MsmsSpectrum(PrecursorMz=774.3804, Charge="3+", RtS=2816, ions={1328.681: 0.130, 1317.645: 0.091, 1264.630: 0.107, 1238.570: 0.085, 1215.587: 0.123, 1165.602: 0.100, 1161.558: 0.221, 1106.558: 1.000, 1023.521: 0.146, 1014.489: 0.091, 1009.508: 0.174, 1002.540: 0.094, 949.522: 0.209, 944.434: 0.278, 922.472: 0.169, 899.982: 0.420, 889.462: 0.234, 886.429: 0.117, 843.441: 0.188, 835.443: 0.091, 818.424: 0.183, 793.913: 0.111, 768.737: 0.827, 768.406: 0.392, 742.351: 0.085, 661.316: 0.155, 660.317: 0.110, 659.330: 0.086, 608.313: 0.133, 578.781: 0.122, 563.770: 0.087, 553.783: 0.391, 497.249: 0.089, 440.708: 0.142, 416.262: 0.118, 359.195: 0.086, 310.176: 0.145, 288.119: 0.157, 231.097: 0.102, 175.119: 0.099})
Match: STNTKEPGEISAPSSNLNTAFR - 90%
Mods: none
Elemental formula: C97H157N29O37
Precursor mass error: -4.4 ppm
Bonds covered: 9 of 21
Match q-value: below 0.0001
Order not fixed by the main ion series: S1-E6, P7-E9, S11-A12, N16-L17, N18-F21
Peaks accounted for: y1 +R (175.119); y5 (608.313); y7 +NL (835.443); y8 +S (922.472); y9 +S (1009.508); y10 +P (1106.558); y10^2 (553.783); y12 +SA (1264.630); b6 (661.316); b9 +PGE (944.434); b12 +ISA (1215.587); y7-17 (818.424); y17-18^2 (886.429); b11-18^2 (563.770); TKE internal (359.195)

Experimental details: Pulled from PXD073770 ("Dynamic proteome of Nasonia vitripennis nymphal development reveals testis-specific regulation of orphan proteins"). Organism(s): Nasonia vitripennis. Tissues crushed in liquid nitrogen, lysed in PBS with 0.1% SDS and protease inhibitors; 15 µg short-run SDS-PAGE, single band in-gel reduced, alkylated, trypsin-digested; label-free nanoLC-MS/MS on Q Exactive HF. The peptides result from digestion with trypsin. MS/MS acquired on Q Exactive HF.